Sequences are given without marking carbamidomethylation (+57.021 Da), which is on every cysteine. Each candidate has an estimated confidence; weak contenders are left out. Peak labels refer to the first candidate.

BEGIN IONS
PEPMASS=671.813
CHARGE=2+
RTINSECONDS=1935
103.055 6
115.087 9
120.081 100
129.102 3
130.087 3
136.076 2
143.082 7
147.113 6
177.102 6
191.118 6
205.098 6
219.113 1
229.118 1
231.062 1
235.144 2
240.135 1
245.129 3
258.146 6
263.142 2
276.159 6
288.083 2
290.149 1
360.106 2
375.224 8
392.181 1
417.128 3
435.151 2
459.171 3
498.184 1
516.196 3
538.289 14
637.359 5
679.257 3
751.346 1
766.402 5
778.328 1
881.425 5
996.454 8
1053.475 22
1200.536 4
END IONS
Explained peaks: 147.113 [y(1)] | 276.159 [y(2)] | 375.224 [y(3)] | 538.289 [y(4)] | 637.359 [y(5)] | 766.402 [y(6)] | 881.425 [y(7)] | 996.454 [y(8)] | 1053.475 [y(9)] | 1200.536 [y(10)] | 143.082 [b(2)] | 290.149 [b(3)] | 129.102 [y(1)-H2O] | 130.087 [y(1)-NH3] | 258.146 [y(2)-H2O] | 115.087 [a(2)] | 177.102 [internal-FG-CO] | 191.118 [internal-AF-CO] | 205.098 [internal-FG] | 219.113 [internal-AF] | 229.118 [internal-EV] | 231.062 [internal-N(deam)D] | 288.083 [internal-GN(deam)D] | 360.106 [internal-N(deam)DE] | 392.181 [internal-EVY] | 417.128 [internal-GN(deam)DE] | 435.151 [internal-FGN(deam)D] | 459.171 [internal-N(deam)DEV] | 120.081 [imm. F] | 136.076 [imm. Y]
Shortlist:
1. AAFGN(deam)DEVYVEK, 0.99
Formula: C60H87N13O22 | Monoisotopic mass: 1341.6089 Da | Share of listed intensity explained: 92% | Bond coverage: 10 of 11 | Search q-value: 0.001 | Protein: Pyruvate carboxylase (pyc, Q9KWU4) | Residues: 195-206 | Organism: Bacillus subtilis | Precursor neutral mass: 1341.611 Da

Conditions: The sample derives from Bacillus subtilis subsp. subtilis str. 168. Conditions of this sample: strain: 168; material: affinity pull-down eluate; extract: SDS-PAGE gel band, in-gel trypsin digest. The enzyme used for digestion was trypsin. For these spectra the fragmentation method was HCD.